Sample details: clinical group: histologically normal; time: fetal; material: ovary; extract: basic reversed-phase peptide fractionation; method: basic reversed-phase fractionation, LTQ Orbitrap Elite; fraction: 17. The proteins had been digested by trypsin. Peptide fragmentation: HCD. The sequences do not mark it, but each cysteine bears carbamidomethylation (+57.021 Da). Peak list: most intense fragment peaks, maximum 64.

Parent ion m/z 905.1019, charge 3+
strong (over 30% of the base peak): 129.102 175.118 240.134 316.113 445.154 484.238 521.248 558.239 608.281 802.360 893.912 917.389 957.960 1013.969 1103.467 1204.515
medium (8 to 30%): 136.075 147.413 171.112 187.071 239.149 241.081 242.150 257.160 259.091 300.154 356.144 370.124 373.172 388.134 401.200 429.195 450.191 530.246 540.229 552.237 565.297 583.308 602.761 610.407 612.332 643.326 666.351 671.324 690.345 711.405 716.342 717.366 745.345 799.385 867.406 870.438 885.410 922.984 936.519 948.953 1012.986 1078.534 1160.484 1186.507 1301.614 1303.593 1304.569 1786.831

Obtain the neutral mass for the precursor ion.
Neutral mass: 2712.284 Da; formula: (m/z − 1.00728) × 3.

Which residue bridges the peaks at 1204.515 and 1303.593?
They sit 99.078 apart, and that matches valine (V) (residue mass 99.068).

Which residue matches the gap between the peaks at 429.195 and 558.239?
The difference is 129.044, which corresponds to glutamate (E), residue mass 129.043.

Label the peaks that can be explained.
175.118 -> y1 +R; 521.248 -> y5; 608.281 -> y6 +S; 745.345 -> y7 +H; 373.172 -> y7++; 802.360 -> y8 +G; 917.389 -> y9 +D; 1103.467 -> y10 +W; 552.237 -> y10++; 1204.515 -> y11 +T; 602.761 -> y11++; 1303.593 -> y12 +V; 716.342 -> y13++ +K; 1786.831 -> y16 +PEE; 893.912 -> y16++; 957.960 -> y17++ +K; 1078.534 -> y19++ +IQ; 867.406 -> y23+++; 171.112 -> b2 +IG; 300.154 -> b3 +E; 429.195 -> b4 +E; 558.239 -> b5 +E; 671.324 -> b6 +I; 799.385 -> b7 +Q; 450.191 -> y9-H2O++; 1186.507 -> y11-H2O; 948.953 -> y17-H2O++; 1012.986 -> y18-H2O++; 540.229 -> b5-H2O; 401.200 -> a4; 530.246 -> a5; 643.326 -> a6; 187.071 -> int GE; 241.081 -> int EE-H2O; 242.150 -> int IQ; 257.160 -> int QK; 259.091 -> int EE; 316.113 -> int GEE; 356.144 -> int PEE; 370.124 -> int EEE-H2O; 388.134 -> int EEE; 445.154 -> int GEEE; 484.238 -> int KPEE; 583.308 -> int PEEKV

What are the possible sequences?
- IGEEEIQKPEEKVTWDGHSGSMAR | 0.99